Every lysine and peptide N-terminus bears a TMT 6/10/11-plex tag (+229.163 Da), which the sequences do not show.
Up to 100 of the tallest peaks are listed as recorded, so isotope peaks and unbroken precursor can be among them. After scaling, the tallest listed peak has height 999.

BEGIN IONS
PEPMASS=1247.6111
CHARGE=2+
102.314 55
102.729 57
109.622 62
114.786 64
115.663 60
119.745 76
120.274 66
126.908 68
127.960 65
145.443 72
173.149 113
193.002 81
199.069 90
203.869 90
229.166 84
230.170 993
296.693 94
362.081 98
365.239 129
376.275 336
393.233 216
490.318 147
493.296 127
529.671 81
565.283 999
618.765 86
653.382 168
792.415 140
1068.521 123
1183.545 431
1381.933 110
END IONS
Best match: YGDINFEDLNSEQSYNK
How sure: 99%
Calculated mass: 2493.2065 Da
Backbone bonds with an ion: 8 of 16
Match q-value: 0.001
Neutral mass: 2493.208 Da
Marked peaks: 230.170 [intact tag] | 365.239 [a1] | 376.275 [y1] | 393.233 [b1] | 490.318 [y2] | 565.283 [b3] | 653.382 [y3] | 792.415 [b5] | 1068.521 [b7] | 1183.545 [b8]

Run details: Derived from Canis lupus familiaris. The sample: strain: MDCK-II. The sample was digested using trypsin. The mass spectrometer used for acquisition was Orbitrap Fusion Lumos.